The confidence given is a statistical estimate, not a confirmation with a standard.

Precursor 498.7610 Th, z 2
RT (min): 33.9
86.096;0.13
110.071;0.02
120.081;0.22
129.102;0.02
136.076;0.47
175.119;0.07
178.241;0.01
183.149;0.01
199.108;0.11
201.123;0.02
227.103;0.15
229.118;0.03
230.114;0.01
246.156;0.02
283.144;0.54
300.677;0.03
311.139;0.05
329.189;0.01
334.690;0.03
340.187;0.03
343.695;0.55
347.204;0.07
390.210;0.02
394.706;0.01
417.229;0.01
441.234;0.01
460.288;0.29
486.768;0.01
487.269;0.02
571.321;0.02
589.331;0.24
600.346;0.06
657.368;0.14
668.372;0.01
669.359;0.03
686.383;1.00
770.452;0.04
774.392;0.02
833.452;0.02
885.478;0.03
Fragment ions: y1 = 175.119 | y2 = 246.156 | y3 = 347.204 | y4 = 460.288 | y5 = 589.331 | y6 = 686.383 | y6^2 = 343.695 | y7 = 833.452 | y7^2 = 417.229 | b2 = 311.139 | y5-H2O = 571.321 | y6-H2O = 668.372 | y6-NH3 = 669.359 | y6-H2O^2 = 334.690 | a2 = 283.144 | int. PE-CO = 199.108 | int. PE = 227.103 | int. PEI = 340.187 | int. PEIT = 441.234 | imm(L/I) = 86.096 | imm(F) = 120.081 | imm(Y) = 136.076
Ranked matches:
#1 YFPEITAR [99%]
Modified residues: none
Precursor mass error: -0.2 ppm
Explained intensity: 89%
Backbone bonds with an ion: 7 of 7
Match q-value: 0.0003
Source protein: Ribosomal RNA small subunit methyltransferase G (rsmG, A0A2G8I8A8)
Protein positions: 8-15
Residues whose order the peaks leave open: none

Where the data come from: The sample comes from Prevotella intermedia ATCC 25611 = DSM 20706. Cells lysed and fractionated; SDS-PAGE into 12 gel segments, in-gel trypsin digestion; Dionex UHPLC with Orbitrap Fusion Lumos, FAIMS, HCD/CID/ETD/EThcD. Experimental condition: strain: ATCC 25611. The enzyme used for digestion was trypsin. Fragment spectra were generated by HCD and measured on Orbitrap Fusion Lumos.